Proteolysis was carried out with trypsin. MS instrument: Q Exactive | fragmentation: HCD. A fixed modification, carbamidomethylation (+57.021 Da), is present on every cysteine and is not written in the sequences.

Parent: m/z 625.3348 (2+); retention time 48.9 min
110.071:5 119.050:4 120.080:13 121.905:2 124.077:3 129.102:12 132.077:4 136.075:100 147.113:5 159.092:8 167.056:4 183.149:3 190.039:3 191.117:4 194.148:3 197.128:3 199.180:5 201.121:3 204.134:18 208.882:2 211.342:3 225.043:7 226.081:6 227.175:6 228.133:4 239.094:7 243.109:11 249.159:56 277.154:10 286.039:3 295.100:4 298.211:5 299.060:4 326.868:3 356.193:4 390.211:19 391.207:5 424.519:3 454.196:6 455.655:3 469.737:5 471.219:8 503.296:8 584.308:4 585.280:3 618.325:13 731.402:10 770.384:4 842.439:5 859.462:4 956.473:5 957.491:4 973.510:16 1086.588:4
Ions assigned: 147.113 [y1 +K], 204.134 [y2 +G], 390.211 [y3 +W], 503.296 [y4 +L], 618.325 [y5 +D], 731.402 [y6 +L], 859.462 [y7 +Q], 973.510 [y8 +N], 1086.588 [y9 +L], 277.154 [b2 +YL], 129.102 [y1-H2O], 956.473 [y8-NH3], 842.439 [b7-H2O], 249.159 [a2], 228.133 [LN internal], 243.109 [NQ internal], 356.193 [LNQ internal], 471.219 [NQLD internal], 136.075 [imm Y], 159.092 [imm W]
Peptide call: YLNQLDLWGK
Posterior probability: 0.99
Monoisotopic mass: 1248.6503 Da; Mass error: +3.8 ppm; Intensity explained: 69%; Bond coverage: 9 of 9; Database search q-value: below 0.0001; Measured neutral mass: 1248.655 Da; Order not fixed by the main ion series: none